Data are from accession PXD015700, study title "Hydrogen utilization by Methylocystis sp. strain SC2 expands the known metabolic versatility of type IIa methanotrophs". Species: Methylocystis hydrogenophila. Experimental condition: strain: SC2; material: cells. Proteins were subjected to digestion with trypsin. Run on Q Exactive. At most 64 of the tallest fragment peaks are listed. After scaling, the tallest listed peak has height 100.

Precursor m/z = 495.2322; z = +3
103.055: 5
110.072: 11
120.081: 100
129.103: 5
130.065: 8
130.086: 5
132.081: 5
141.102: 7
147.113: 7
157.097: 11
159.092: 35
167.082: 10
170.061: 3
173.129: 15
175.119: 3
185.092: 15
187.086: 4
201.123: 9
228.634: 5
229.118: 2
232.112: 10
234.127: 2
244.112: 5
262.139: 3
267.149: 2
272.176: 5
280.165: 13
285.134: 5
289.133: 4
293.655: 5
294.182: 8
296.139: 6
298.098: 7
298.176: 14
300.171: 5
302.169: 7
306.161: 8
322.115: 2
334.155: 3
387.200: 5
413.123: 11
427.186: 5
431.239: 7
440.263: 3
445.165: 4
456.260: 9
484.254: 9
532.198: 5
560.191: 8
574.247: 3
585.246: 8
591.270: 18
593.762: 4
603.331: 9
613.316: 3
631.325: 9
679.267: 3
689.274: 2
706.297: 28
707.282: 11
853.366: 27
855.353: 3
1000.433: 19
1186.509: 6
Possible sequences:
1) PSLWFFDC[+57.0215]HFK (very strong, 99%)
Mods: carbamidomethylation on C8
Elemental formula: C73H94N16O16S
Precursor mass error: -0.5 ppm
Matched intensity: 82%
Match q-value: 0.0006
Precursor neutral mass: 1482.675 Da
Residues whose order the peaks leave open: P1-S2
Interpreted peaks:
imm(H) 110.072
imm(F) 120.081
y(1)-H2O 129.103
y(1)-NH3 130.086
y(1) 147.113
a(2) 157.097
imm(W) 159.092
b(2)-H2O 167.082
internal SL-CO 173.129
b(2) 185.092
internal SL 201.123
internal LW-CO 272.176
b(3)-H2O 280.165
internal HF 285.134
y(2) 294.182
y(4)++ 296.139
internal C[+57.0215]H 298.098
b(3) 298.176
internal LW 300.171
internal WF-CO 306.161
internal WF 334.155
internal SLW 387.200
internal DC[+57.0215]H 413.123
y(6)++ 427.186
y(3) 431.239
internal C[+57.0215]HF 445.165
a(4) 456.260
b(4) 484.254
internal FDC[+57.0215]H 560.191
y(4)-NH3 574.247
y(8)-NH3++ 585.246
y(4) 591.270
y(8)++ 593.762
a(5) 603.331
b(5)-H2O 613.316
b(5) 631.325
y(5)-NH3 689.274
y(5) 706.297
y(6) 853.366
y(7) 1000.433
y(8) 1186.509